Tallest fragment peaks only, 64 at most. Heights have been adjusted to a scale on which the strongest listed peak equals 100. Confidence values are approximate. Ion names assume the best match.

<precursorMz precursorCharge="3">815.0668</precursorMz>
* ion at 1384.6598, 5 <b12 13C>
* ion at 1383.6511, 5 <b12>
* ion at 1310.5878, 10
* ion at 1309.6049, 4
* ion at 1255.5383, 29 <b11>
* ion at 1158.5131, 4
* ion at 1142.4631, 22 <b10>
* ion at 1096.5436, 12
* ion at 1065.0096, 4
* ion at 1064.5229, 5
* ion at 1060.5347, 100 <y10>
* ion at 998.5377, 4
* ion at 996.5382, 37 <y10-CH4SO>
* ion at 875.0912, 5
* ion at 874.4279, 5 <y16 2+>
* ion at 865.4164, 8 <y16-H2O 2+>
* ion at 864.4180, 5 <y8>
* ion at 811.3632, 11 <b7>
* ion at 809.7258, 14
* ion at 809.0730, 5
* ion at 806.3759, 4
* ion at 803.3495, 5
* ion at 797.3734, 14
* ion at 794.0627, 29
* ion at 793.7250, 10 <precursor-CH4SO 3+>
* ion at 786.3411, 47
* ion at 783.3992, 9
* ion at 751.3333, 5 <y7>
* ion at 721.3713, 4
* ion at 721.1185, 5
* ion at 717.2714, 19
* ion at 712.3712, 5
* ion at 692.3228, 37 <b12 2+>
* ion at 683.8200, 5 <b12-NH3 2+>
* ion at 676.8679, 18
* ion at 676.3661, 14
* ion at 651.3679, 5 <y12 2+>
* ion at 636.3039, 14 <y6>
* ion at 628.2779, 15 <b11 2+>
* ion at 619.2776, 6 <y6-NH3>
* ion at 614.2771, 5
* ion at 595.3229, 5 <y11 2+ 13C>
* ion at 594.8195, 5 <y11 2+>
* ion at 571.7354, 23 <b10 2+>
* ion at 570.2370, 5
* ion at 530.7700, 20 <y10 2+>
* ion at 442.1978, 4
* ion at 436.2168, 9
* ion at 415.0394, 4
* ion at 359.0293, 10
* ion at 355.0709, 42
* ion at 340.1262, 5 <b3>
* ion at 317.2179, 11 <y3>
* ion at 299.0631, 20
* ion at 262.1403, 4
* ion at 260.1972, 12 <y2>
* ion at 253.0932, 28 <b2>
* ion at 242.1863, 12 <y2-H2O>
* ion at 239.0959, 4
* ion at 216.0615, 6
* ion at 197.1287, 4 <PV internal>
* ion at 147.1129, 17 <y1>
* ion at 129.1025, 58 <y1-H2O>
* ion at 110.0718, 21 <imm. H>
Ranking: {"HDSIKDDSEDLKPVIDGM[+15.9949]DGIK": "almost certain, 99%"}
Modifications: oxidation on M18
Calculated monoisotopic mass: 2442.1584 Da
Backbone bonds with an ion: 13 of 21
Protein match: Protein kinase C zeta type (PRKCZ, Q05513)
Protein's organism: Homo sapiens
Measured neutral mass: 2442.179 Da
Order taken from the database: H1-D2, I4-D6, S8-D10, P13-V14, G17-D19

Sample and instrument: The sample derives from Homo sapiens. Proteolytic enzyme: trypsin. Precursors were fragmented using HCD.